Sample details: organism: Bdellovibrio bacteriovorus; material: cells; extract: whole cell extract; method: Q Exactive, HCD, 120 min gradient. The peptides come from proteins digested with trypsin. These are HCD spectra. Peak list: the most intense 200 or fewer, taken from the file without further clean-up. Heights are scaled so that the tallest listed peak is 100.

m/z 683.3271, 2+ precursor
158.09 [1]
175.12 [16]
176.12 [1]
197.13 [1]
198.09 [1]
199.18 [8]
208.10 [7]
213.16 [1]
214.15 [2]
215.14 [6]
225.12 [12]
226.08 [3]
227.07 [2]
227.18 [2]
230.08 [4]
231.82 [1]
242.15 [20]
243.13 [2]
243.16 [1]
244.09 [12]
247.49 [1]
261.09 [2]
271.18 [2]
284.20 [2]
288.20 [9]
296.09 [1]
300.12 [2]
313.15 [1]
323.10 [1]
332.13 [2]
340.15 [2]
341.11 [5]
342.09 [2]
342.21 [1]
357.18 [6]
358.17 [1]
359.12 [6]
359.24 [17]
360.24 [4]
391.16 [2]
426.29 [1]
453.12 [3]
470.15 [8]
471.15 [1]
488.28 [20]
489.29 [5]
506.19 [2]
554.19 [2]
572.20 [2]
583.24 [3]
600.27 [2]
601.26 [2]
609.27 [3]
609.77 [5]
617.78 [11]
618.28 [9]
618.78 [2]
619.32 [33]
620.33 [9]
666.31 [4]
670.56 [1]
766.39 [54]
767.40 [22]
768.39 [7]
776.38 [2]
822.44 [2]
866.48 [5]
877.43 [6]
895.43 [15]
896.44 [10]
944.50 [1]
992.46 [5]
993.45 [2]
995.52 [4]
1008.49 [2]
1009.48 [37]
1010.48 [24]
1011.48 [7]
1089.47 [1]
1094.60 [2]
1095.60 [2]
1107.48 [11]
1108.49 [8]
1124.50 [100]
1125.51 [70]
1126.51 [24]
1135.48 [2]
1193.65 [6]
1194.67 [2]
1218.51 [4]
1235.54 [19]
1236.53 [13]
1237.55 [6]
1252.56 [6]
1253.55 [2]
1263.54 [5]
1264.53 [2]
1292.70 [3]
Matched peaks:
| m/z | ion |
|---|---|
| 175.12 | y1 |
| 288.20 | y2 |
| 359.24 | y3 |
| 488.28 | y4 |
| 619.32 | y5 |
| 766.39 | y6 |
| 895.43 | y7 |
| 1009.48 | y8 |
| 1124.50 | y9 |
| 1252.56 | y10 |
| 242.15 | b2 |
| 357.18 | b3 |
| 600.27 | b5 |
| 158.09 | y1-NH3 |
| 271.18 | y2-NH3 |
| 342.21 | y3-NH3 |
| 877.43 | y7-H2O |
| 992.46 | y8-NH3 |
| 1107.48 | y9-NH3 |
| 1235.54 | y10-NH3 |
| 617.78 | y10-H2O++ |
| 225.12 | b2-NH3 |
| 340.15 | b3-NH3 |
| 583.24 | b5-NH3 |
| 214.15 | a2 |
| 230.08 | internal-DN |
| 244.09 | internal-QD |
| 261.09 | internal-ME |
| 332.13 | internal-MEA |
| 341.11 | internal-DNE-H2O |
| 359.12 | internal-DNE |
| 391.16 | internal-NEF |
| 506.19 | internal-DNEF |
| 176.12 | y1 isotope |
| 243.16 | b2 isotope |
| 360.24 | y3 isotope |
| 489.29 | y4 isotope |
| 618.28 | y10-H2O++ isotope |
| 618.78 | y10-H2O++ 2nd isotope |
| 620.33 | y5 isotope |
| 767.40 | y6 isotope |
| 896.44 | y7 isotope |
| 1010.48 | y8 isotope |
| 1011.48 | y8 2nd isotope |
| 1108.49 | y9-NH3 isotope |
| 1125.51 | y9 isotope |
| 1126.51 | y9 2nd isotope |
| 1236.53 | y10-NH3 isotope |
Interpretation: LQDNEFMEALR
ID confidence: confident
PTMs: none
Calculated monoisotopic mass: 1364.6395 Da
Residues whose order the peaks leave open: none